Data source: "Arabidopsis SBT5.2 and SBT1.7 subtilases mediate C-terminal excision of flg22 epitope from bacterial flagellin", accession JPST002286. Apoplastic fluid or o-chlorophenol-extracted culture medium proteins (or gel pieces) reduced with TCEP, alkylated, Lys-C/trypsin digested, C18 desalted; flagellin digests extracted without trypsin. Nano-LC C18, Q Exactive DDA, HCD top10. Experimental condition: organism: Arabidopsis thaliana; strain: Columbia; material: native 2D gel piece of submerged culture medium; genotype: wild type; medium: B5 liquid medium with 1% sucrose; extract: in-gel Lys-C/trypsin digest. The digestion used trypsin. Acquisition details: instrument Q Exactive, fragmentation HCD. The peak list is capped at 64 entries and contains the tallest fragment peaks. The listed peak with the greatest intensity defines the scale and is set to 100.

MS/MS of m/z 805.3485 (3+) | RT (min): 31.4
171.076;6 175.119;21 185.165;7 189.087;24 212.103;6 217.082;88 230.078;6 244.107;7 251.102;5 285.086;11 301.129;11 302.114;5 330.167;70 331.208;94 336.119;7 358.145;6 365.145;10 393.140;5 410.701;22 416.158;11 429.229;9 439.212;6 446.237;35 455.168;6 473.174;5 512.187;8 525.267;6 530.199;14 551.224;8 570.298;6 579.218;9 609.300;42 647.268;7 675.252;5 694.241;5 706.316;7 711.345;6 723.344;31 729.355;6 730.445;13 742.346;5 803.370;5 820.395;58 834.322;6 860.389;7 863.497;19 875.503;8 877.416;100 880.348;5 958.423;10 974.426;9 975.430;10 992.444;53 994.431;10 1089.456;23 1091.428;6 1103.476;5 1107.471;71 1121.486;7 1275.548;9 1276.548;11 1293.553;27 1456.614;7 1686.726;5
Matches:
* SELVGGWGGDYWDDGPNYDGVR (confidence 99%)
Chemical formula: C107H144N28O37 | Monoisotopic mass: 2413.0247 Da | Explained intensity: 82% | Measured neutral mass: 2413.024 Da | Order not fixed by the main ion series: S1-E2, V4-W7, G8-D10, G20-V21
Marked peaks: 175.119: y1, 189.087: a2, 212.103: internal PN, 217.082: b2, 230.078: internal GGD, 244.107: internal GW, 301.129: internal GGW, 302.114: internal WD, 330.167: b3, 331.208: y3, 336.119: internal GDY, 393.140: internal NYD, 410.701: y7^2+, 416.158: internal WGGD, 439.212: y8^2+, 446.237: y4, 525.267: b6-H2O, 609.300: y5, 706.316: y6-NH3, 711.345: b7-H2O, 723.344: y6, 729.355: b7, 803.370: y7-NH3, 820.395: y7, 860.389: y8-NH3, 877.416: y8, 958.423: b10, 974.426: y9-H2O, 975.430: y9-H2O iso1, 992.444: y9, 1089.456: y10-H2O, 1103.476: b11-H2O, 1107.471: y10, 1121.486: b11, 1275.548: y11-H2O, 1276.548: y11-H2O iso1, 1293.553: y11, 1456.614: y12